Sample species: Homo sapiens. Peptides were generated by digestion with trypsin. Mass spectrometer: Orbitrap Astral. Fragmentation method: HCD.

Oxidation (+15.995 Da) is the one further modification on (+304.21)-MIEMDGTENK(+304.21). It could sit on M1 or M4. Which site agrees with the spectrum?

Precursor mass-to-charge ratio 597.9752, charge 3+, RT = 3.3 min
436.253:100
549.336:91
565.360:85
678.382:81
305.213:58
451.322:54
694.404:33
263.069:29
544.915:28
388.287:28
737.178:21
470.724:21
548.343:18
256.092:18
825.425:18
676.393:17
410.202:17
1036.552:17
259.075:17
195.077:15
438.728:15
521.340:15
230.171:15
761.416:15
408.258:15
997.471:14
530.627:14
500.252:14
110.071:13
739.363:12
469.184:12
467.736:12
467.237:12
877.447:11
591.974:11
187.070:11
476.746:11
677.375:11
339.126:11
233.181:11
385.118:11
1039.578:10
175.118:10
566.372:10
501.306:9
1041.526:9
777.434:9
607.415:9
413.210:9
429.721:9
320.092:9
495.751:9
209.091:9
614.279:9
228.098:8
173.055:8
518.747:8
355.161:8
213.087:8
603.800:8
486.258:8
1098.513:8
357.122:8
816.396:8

A modification at M4 accounts for b1 at 436.253, b2 at 549.336 and b3 at 678.382, whereas one at M1 does not. With the modification at M4, the peptide reads (+304.21)-MIEM(+15.99)DGTENK(+304.21).

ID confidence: very strong
Labelled peaks: int DG = 173.055; int M(+15.99)D = 263.069; tag ion = 305.213; int M(+15.99)DG = 320.092; a1 = 408.258; b1 = 436.253; y1 = 451.322; a2 = 521.340; y2-NH3 = 548.343; b2 = 549.336; y2 = 565.360; parent-H2O^3 = 591.974; y3-H2O = 676.393; y3-NH3 = 677.375; b3 = 678.382; y3 = 694.404; b4-CH4SO = 761.416; y4-H2O = 777.434; b4 = 825.425; b6 = 997.471; b7 = 1098.513